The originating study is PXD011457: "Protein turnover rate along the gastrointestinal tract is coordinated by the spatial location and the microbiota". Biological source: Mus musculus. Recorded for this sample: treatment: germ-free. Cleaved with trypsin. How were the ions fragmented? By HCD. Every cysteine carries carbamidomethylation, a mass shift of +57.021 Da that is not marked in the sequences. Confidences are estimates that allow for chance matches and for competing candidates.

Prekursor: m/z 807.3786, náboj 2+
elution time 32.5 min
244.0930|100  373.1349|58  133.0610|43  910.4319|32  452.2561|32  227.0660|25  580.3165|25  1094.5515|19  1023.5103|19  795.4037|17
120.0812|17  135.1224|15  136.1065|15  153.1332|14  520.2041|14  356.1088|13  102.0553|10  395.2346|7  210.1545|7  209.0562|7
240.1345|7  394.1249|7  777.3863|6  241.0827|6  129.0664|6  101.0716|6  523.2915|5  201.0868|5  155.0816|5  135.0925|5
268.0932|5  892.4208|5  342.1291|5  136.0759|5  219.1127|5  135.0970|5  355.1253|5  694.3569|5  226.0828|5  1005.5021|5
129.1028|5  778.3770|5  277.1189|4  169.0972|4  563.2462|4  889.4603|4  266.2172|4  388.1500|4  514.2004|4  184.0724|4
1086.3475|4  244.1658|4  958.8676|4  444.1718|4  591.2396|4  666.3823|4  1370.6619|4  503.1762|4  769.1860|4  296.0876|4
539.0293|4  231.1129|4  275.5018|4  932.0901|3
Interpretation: DQEFAIDTNGAGGQGK(+6) (secure, 99%)
Elemental formula: C60[13C]6H102N20O27
Precursor error: +0.1 ppm
Matched intensity: 74%
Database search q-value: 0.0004
Source protein: Filamin-B (Flnb, Q80X90)
Protein positions: 961-976
Species: Mus musculus
Ions assigned:
153.13: y(1)
210.15: y(2)
395.23: y(4)
452.26: y(5)
523.29: y(6)
580.32: y(7)
694.36: y(8)
795.40: y(9)
910.43: y(10)
1023.51: y(11)
1094.55: y(12)
1370.66: y(14)
244.09: b(2)
373.13: b(3)
520.20: b(4)
591.24: b(5)
135.12: y(1)-H2O
136.11: y(1)-NH3
778.38: y(9)-NH3
892.42: y(10)-H2O
1005.50: y(11)-H2O
226.08: b(2)-H2O
227.07: b(2)-NH3
355.13: b(3)-H2O
356.11: b(3)-NH3
503.18: b(4)-NH3
563.25: a(5)
129.07: int. GA
219.11: int. FA
277.12: int. EF
101.07: immonium Q
102.06: immonium E
120.08: immonium F